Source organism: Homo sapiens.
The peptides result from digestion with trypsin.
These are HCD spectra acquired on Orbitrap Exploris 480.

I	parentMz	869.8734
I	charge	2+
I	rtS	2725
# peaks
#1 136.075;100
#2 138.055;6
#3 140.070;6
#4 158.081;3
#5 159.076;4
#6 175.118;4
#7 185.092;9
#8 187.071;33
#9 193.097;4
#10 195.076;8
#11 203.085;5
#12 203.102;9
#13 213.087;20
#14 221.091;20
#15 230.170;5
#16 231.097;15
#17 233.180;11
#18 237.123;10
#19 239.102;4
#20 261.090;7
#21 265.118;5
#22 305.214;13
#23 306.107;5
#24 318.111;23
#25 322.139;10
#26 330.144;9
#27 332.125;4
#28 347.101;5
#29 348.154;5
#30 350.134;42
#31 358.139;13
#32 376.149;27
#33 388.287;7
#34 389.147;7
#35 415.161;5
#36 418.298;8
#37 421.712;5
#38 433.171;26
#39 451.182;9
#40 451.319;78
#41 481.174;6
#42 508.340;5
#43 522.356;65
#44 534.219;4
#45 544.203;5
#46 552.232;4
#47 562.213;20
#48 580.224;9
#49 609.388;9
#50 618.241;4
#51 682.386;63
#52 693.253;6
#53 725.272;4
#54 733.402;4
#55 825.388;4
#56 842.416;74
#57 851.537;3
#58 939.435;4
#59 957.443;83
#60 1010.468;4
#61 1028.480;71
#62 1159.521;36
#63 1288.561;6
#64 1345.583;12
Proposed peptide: ETYGEMADC[+57.0215]C[+57.0215]AK[+304.2071], high
Modifications: carbamidomethylation on C9, carbamidomethylation on C10 and a TMTpro tag on K12; Chemical formula: C64[13C]7H112N16[15N]2O26S3; Theoretical neutral mass: 1737.7333 Da; Precursor mass error: -0.6 ppm; Cleavages seen: 10 of 11; Protein's organism: Homo sapiens; Observed mass: 1737.732 Da; Order not fixed by the main ion series: E1-T2
Fragment annotation: {"136.075": "immonium Y", "159.076": "int. GE-CO", "187.071": "int. GE", "193.097": "int. YG-CO", "203.085": "int. MA", "203.102": "a2", "213.087": "b2-H2O", "221.091": "int. YG", "231.097": "b2", "237.123": "int. TY-CO", "261.090": "int. EM", "265.118": "int. TY", "305.214": "whole tag", "318.111": "int. GEM", "322.139": "int. TYG", "332.125": "int. EMA", "347.101": "int. ADC[+57.0215]", "350.134": "int. YGE", "376.149": "b3-H2O", "389.147": "int. GEMA", "433.171": "b4-H2O", "451.182": "b4", "451.319": "y1", "481.174": "int. YGEM", "522.356": "y2", "552.232": "a5", "562.213": "b5-H2O", "580.224": "b5", "682.386": "y3", "693.253": "b6-H2O", "825.388": "y4-NH3", "842.416": "y4", "939.435": "y5-H2O", "957.443": "y5", "1010.468": "y6-H2O", "1028.480": "y6", "1159.521": "y7", "1288.561": "y8", "1345.583": "y9"}